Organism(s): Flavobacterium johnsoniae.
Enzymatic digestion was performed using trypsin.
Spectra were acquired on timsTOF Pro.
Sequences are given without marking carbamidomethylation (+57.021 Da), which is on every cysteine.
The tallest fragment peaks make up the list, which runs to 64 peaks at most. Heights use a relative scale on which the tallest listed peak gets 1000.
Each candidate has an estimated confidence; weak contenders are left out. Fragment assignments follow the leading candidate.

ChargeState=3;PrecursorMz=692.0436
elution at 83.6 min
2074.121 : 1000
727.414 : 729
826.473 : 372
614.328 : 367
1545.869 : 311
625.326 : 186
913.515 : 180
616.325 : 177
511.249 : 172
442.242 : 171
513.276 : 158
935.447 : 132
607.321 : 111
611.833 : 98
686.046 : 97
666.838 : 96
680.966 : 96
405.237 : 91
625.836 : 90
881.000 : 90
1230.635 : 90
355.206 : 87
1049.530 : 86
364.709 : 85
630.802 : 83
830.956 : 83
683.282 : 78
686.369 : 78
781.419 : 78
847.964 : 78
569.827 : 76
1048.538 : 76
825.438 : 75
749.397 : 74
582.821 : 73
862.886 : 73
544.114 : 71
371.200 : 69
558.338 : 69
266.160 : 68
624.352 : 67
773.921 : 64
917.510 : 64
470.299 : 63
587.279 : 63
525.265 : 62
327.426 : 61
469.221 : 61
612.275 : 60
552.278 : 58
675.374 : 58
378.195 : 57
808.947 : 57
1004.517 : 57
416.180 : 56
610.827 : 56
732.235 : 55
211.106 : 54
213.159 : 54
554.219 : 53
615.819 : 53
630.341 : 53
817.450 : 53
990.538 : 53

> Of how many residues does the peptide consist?
19 residues.

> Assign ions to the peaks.
213.159 -> internal-VL; 266.160 -> y2-H2O; 355.206 -> y7-H2O^2+; 371.200 -> y3; 405.237 -> y8-NH3^2+; 416.180 -> b4; 442.242 -> y4; 470.299 -> internal-KDLL; 511.249 -> b5-H2O; 513.276 -> y5; 614.328 -> y6; 615.819 -> b11-H2O^2+; 616.325 -> b11-NH3^2+; 686.046 -> precursor-H2O^3+; 686.369 -> precursor-NH3^3+; 727.414 -> y7; 781.419 -> b14^2+; 826.473 -> y8; 913.515 -> y9; 935.447 -> b8; 1048.538 -> b9; 1230.635 -> b11-H2O; 1545.869 -> y14; 2074.121 -> precursor

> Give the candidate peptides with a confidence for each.
DAQTIYKDLLSVLTAASHK
Match probability: 99%

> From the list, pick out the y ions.
y3, y4, y5, y6, y7, y8, y9 and y14.